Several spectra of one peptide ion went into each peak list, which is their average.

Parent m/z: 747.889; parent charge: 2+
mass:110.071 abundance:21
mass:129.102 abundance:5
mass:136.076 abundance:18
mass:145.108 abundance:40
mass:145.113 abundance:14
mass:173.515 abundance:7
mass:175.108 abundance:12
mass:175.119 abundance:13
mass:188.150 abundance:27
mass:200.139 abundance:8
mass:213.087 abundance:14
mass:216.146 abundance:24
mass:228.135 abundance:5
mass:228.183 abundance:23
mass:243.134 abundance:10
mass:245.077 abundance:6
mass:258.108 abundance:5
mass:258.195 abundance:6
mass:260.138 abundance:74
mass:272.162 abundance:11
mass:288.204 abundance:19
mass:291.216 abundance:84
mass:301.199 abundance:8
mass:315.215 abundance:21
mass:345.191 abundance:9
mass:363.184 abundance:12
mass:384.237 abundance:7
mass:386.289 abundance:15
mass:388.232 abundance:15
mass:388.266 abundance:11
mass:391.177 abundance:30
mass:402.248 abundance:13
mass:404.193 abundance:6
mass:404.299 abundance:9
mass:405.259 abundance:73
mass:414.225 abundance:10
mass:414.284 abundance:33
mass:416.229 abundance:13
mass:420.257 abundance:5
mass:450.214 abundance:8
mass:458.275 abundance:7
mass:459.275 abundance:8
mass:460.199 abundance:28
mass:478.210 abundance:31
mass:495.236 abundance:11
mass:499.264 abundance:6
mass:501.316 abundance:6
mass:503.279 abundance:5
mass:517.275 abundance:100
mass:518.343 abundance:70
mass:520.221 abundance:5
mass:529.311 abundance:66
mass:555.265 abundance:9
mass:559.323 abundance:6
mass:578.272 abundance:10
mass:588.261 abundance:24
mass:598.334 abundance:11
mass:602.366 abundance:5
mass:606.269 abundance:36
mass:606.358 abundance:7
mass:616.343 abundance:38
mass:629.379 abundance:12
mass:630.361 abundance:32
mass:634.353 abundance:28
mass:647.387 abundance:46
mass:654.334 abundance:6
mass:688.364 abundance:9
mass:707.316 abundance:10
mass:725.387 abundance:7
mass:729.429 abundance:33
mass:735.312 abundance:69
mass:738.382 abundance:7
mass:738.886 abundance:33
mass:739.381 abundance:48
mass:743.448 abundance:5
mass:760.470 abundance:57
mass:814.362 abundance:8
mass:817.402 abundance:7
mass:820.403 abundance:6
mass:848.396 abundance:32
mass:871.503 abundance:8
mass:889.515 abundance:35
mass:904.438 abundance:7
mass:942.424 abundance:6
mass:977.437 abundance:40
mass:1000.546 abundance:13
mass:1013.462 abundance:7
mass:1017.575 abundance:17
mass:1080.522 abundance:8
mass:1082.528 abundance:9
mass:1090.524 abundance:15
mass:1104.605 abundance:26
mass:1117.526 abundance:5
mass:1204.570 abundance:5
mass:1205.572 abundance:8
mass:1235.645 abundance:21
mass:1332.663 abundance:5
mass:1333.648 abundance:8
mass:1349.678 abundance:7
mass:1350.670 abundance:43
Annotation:
y1 +K(itraq4) 291.216
y2 +N 405.259
y3 +L 518.343
y4 +E 647.387
y5 +L 760.470
y6 +E 889.515
y7 +Q 1017.575
y8 +S 1104.605
y9 +M 1235.645
b1 +(itraq4)-D 260.138
b2 +M 391.177
b3 +S 478.210
b4 +Q 606.269
b5 +E 735.312
b6 +L 848.396
b7 +E 977.437
b8 +L 1090.524
b9 +N 1204.570
y2-NH3 388.232
y3-NH3 501.316
y4-H2O 629.379
y4-NH3 630.361
y5-NH3 743.448
y6-H2O 871.503
y7-NH3 1000.546
b3-H2O 460.199
b4-H2O 588.261
a2 363.184
a3 450.214
a4 578.272
a5 707.316
a6 820.403
p-H2O(2+) 738.886
p-NH3(2+) 739.381
int. LN-CO 200.139
int. LN 228.135
int. EL 243.134
int. QE 258.108
whole tag 145.108
b9 iso1 1205.572
Call: (itraq4)-DMSQELELNK(itraq4)
Certainty: 99%
Formula: C57[13C]6H107N15[15N]2O22S
Share of listed intensity explained: 56%
Bonds covered: 9 of 9

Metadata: The material is from Plasmodium falciparum. Fragmentation was done with HCD.